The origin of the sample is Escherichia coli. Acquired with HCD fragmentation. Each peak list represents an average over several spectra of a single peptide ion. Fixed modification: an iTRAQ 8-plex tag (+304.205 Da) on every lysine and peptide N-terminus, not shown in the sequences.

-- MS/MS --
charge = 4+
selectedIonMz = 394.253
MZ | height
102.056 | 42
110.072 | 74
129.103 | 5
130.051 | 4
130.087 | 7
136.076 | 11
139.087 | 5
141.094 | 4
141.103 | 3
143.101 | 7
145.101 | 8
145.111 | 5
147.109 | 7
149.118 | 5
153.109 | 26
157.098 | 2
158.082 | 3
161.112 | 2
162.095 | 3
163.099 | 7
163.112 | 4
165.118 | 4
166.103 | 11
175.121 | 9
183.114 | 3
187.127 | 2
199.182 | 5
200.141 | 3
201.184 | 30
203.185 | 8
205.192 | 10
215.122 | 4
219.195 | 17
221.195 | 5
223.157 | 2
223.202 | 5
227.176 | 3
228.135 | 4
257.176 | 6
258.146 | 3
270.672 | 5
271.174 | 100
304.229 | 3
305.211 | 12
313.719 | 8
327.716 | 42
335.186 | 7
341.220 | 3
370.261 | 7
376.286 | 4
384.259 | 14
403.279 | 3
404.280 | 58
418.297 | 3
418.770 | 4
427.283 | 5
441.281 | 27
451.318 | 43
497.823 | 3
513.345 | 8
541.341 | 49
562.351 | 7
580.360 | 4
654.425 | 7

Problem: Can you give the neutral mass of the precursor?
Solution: The calculation (m/z − 1.00728) × 4 returns 1572.983 Da.

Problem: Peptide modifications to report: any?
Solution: Modifications to report: none.

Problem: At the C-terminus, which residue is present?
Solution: Lysine, written K.

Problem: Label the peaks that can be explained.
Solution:
| m/z | ion |
|---|---|
| 102.056 | imm(E) |
| 110.072 | imm(H) |
| 199.182 | int II-CO |
| 200.141 | int IN-CO |
| 227.176 | int II |
| 228.135 | int IN |
| 271.174 | b2++ |
| 305.211 | tag ion |
| 327.716 | b3++ |
| 341.220 | int IIN |
| 376.286 | a1 |
| 384.259 | b4++ |
| 404.280 | b1 |
| 441.281 | b5++ |
| 451.318 | y1 |
| 497.823 | b6++ |
| 513.345 | a2 |
| 541.341 | b2 |
| 562.351 | y2-H2O |
| 580.360 | y2 |
| 654.425 | b3 |

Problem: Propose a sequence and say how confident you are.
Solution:
1. VHIINLEK (confidence 0.99)

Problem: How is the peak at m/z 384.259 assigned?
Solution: m/z 384.259, ion b4++, the first 4 residues (VHII), charge 2+.